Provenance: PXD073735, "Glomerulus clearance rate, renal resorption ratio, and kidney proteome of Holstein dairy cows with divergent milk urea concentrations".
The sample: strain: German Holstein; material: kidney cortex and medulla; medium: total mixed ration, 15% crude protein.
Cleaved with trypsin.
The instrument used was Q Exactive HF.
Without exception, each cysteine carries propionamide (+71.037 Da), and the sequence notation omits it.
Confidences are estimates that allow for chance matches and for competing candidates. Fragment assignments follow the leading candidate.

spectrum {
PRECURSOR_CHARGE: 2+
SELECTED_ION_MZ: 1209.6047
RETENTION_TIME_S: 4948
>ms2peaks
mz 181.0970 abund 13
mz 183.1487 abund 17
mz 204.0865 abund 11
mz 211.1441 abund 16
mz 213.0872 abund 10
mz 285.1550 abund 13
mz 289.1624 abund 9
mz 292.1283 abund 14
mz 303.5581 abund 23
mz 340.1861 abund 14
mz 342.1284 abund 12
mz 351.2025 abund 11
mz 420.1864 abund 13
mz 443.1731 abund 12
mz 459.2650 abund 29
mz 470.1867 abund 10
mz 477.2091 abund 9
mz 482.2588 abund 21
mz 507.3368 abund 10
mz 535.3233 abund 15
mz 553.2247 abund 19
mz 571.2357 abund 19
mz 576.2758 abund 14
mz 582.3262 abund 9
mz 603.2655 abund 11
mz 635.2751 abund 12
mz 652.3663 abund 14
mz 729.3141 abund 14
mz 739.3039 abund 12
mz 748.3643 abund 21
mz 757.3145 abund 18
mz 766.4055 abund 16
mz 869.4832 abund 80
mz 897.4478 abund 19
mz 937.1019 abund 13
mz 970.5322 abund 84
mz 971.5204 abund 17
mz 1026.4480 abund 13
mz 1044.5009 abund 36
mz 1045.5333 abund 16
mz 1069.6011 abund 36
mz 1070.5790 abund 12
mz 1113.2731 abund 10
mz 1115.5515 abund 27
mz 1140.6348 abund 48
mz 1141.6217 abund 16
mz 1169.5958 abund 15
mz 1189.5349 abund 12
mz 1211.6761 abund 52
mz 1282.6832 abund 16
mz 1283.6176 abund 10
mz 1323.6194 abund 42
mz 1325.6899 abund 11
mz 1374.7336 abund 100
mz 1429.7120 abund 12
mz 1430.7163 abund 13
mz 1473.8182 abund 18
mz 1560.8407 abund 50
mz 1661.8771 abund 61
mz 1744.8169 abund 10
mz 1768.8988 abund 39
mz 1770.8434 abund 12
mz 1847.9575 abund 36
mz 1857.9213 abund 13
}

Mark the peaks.
y3 = 289.1624, y5 = 459.2650, y9 = 869.4832, y10 = 970.5322, y11 = 1069.6011, y12 = 1140.6348, y13 = 1211.6761, y14 = 1374.7336, y15 = 1473.8182, y16 = 1560.8407, y17 = 1661.8771, y18 = 1847.9575, b4 = 443.1731, b6 = 571.2357, b7 = 757.3145, b2-H2O = 181.0970, b6-H2O = 553.2247, b7-H2O = 739.3039, b10-H2O = 1026.4480, PD internal = 213.0872, GLGG internal = 285.1550, PDE internal = 342.1284, PDEGA internal = 470.1867

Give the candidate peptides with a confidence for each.
TPDEGAWTSVYAAVTPALEGLGGR
Match confidence: secure
Lower-ranked matches: none

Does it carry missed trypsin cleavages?
No missed sites.

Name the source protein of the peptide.
Dehydrogenase/reductase X-linked (DHRSX, A0AAA9TRV0), residues 269 to 292.